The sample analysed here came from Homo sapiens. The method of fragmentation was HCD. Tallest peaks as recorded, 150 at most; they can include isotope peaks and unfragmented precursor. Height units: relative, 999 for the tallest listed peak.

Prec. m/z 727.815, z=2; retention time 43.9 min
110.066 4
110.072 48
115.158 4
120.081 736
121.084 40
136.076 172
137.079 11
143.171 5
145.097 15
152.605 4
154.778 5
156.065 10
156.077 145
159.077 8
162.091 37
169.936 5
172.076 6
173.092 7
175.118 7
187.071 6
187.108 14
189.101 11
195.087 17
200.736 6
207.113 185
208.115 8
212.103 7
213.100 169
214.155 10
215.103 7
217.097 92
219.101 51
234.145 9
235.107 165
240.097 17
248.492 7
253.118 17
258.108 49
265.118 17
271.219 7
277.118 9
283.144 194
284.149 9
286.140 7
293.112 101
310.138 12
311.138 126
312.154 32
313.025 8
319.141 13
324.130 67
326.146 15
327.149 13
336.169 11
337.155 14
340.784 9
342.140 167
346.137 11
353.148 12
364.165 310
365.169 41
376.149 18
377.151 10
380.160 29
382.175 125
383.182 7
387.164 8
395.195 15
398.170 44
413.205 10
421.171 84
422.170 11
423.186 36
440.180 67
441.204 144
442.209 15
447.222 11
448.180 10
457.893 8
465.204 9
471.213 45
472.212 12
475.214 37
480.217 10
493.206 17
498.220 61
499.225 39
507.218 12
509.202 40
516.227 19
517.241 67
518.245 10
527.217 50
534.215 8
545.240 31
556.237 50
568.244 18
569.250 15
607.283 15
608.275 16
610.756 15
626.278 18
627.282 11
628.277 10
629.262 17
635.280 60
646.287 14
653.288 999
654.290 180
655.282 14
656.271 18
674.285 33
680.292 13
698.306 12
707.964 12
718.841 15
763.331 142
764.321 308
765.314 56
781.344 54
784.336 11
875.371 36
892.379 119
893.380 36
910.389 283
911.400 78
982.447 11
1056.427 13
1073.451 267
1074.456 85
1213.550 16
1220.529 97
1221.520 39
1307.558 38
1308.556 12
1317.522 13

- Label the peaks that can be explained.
  156.077: y_1; 213.100: y_2; 342.140: y_3; 441.204: y_4; 556.237: y_5; 653.288: y_6; 781.344: y_7; 910.389: y_8; 1073.451: y_9; 1220.529: y_10; 610.756: y_10++; 1307.558: y_11; 235.107: b_2; 382.175: b_3; 545.240: b_4; 674.285: b_5; 195.087: y_2-H2O; 324.130: y_3-H2O; 635.280: y_6-H2O; 763.331: y_7-H2O; 764.321: y_7-NH3; 892.379: y_8-H2O; 1056.427: y_9-NH3; 217.097: b_2-H2O; 364.165: b_3-H2O; 656.271: b_5-H2O; 784.336: b_6-H2O; 207.113: a_2; 517.241: a_4; 646.287: a_5; 159.077: internal EG-CO; 187.071: internal EG; 187.108: internal DV-CO; 215.103: internal DV; 240.097: internal EQ-H2O; 258.108: internal EQ; 265.118: internal YE-CO; 283.144: internal FY-CO; 286.140: internal VEG; 293.112: internal YE; 311.138: internal FY; 312.154: internal PDV; 380.160: internal SFY-H2O; 398.170: internal SFY; 421.171: internal YEQ; 422.170: internal FYE-H2O; 440.180: internal FYE; 498.220: internal PDVEG; 527.217: internal SFYE; 568.244: internal FYEQ; 110.072: imm. H; 120.081: imm. F; 136.076: imm. Y; 121.084: imm. F isotope; 137.079: imm. Y isotope; 208.115: a_2 isotope; 284.149: internal FY-CO isotope; 365.169: b_3-H2O isotope; 442.209: y_4 isotope; 499.225: internal PDVEG isotope; 518.245: a_4 isotope; 654.290: y_6 isotope; 893.380: y_8-H2O isotope; 911.400: y_8 isotope; 1074.456: y_9 isotope; 1308.556: y_11 isotope

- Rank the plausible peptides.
  FSFYEQPDVEGH
Certainty: 0.99
Other possibilities: none

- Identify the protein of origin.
  Suppressor of cytokine signaling 6 (SOCS6, O14544), residues 440 to 451.

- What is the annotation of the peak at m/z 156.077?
  Assignment for m/z 156.077: y_1, i.e. the last residue (H), charge 1+.